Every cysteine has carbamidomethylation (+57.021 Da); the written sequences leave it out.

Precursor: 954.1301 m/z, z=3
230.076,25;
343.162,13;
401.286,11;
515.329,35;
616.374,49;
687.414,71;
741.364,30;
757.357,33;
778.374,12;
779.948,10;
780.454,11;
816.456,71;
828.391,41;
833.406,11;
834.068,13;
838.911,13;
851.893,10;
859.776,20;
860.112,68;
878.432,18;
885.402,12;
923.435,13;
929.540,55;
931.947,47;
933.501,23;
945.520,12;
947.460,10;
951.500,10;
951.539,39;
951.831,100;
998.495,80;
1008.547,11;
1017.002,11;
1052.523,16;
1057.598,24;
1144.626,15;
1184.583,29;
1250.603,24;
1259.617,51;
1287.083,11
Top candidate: DNLPAM(ox)VAGIWSEDSNSQLEATNLLR 0.99
Modifications: oxidation on M6 | Monoisotopic mass: 2859.3709 Da | Bond coverage: 15 of 25 | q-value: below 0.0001 | Observed mass: 2859.368 Da | Order not fixed by the main ion series: D1-N2, P4-V7, S12-N16, L24-R26
Ions assigned: 230.076: b2; 343.162: b3; 401.286: y3; 515.329: y4; 616.374: y5; 687.414: y6; 757.357: b7; 816.456: y7; 828.391: b8; 838.911: y15++; 885.402: b9; 923.435: y16-NH3++; 929.540: y8; 931.947: y16++; 998.495: b10; 1017.002: y18++; 1052.523: y19++; 1057.598: y9; 1144.626: y10; 1184.583: b11; 1250.603: y23-H2O++; 1259.617: y23++

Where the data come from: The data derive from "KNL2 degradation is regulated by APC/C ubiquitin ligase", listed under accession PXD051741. Species: Arabidopsis thaliana. Protease used: trypsin. The experiment used maXis as its mass spectrometer.